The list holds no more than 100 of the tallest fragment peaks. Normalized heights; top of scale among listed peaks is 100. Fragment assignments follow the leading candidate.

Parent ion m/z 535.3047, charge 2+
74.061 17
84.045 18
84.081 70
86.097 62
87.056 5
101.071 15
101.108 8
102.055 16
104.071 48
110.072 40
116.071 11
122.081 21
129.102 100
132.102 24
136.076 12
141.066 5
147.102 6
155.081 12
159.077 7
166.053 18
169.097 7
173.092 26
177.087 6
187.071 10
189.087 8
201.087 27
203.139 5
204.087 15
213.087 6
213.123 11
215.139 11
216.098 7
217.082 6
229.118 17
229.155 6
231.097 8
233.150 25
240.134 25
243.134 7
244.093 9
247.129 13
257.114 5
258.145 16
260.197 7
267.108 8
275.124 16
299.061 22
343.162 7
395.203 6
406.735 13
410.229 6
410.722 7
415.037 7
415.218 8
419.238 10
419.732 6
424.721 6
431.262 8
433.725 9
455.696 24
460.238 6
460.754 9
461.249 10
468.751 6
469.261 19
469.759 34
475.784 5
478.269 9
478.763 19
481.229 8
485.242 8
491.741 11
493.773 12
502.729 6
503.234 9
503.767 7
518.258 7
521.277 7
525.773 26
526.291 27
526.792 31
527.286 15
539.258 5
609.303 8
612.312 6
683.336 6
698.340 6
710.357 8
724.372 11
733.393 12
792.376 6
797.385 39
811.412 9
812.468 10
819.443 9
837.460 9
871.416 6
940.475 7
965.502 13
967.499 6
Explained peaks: y1 +I 132.102; y2 +T 233.150; y7 812.468; y7 2+ 406.735; b2 +KE 258.145; b3 +H 395.203; b6 +NSK 724.372; b7 +L 837.460; b7 2+ 419.238; b8 2+ +T 469.759; y2-H2O 215.139; y4-NH3 2+ 229.155; b2-H2O 240.134; b7-H2O 819.443; b7-H2O 2+ 410.229; b7-NH3 2+ 410.722; b8-H2O 2+ 460.754; b8-NH3 2+ 461.249; a1 101.108; precursor-H2O 2+ 526.291; precursor-NH3 2+ 526.792; imm T 74.061; imm E-H2O 84.045; imm K-NH3 84.081; imm L/I 86.097; imm N 87.056; imm E 102.055; imm H 110.072
Ranked matches:
1. KEHNSKLTI [near certain]
Modified residues: none
Elemental formula: C46H80N14O15
Calculated monoisotopic mass: 1068.5928 Da
Protein's organism: Homo sapiens
Neutral mass: 1068.595 Da

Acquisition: Taxonomy: Homo sapiens. Conditions of this sample: strain: HMy2.C1R transfected with HLA-B*40:02; material: B lymphoblastoid cells; extract: HLA class I-bound peptides (W6/32 immunoaffinity, acid elution). There was no protease digestion in this experiment. Setup: Q Exactive, HCD.